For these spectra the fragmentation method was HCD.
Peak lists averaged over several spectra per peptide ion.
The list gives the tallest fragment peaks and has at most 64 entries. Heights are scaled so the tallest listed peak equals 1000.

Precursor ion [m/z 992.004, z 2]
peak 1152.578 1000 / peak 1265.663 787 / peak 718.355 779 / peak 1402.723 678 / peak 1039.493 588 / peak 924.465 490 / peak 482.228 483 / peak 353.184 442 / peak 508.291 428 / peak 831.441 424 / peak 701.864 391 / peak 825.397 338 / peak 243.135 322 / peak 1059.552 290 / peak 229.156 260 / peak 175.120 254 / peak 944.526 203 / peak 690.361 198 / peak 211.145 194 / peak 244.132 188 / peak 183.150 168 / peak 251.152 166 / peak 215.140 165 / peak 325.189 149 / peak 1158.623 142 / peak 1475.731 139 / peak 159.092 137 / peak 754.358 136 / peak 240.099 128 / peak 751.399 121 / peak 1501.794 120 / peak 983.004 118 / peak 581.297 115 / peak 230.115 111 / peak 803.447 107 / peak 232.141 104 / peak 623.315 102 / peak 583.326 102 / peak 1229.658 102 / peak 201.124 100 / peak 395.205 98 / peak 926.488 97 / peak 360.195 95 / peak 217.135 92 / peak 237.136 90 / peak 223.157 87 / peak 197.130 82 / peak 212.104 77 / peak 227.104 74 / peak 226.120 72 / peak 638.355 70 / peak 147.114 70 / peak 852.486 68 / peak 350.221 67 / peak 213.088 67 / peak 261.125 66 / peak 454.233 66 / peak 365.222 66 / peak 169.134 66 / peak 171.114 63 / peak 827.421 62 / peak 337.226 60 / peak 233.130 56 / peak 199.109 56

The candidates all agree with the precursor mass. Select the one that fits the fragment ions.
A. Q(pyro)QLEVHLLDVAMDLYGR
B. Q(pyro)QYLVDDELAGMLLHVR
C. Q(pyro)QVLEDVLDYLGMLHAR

Answer: A (Q(pyro)QLEVHLLDVAMDLYGR).

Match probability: 99%
Ions assigned: 175.120 is y1 +R | 232.141 is y2 +G | 395.205 is y3 +Y | 508.291 is y4 +L | 623.315 is y5 +D | 754.358 is y6 +M | 825.397 is y7 +A | 924.465 is y8 +V | 1039.493 is y9 +D | 1152.578 is y10 +L | 1265.663 is y11 +L | 1402.723 is y12 +H | 701.864 is y12^2 | 1501.794 is y13 +V | 751.399 is y13^2 | 240.099 is b2 +Q(pyro)Q | 353.184 is b3 +L | 482.228 is b4 +E | 581.297 is b5 +V | 718.355 is b6 +H | 831.441 is b7 +L | 944.526 is b8 +L | 1059.552 is b9 +D | 1158.623 is b10 +V | 1229.658 is b11 +A | 1475.731 is b13 +MD | 212.104 is a2 | 325.189 is a3 | 454.233 is a4 | 690.361 is a6 | 803.447 is a7 | 983.004 is prec-H2O^2 | 171.114 is int(VA) | 215.140 is int(LE-CO) | 223.157 is int(HL-CO) | 237.136 is int(VH) | 243.135 is int(LE) | 251.152 is int(HL) | 350.221 is int(VHL)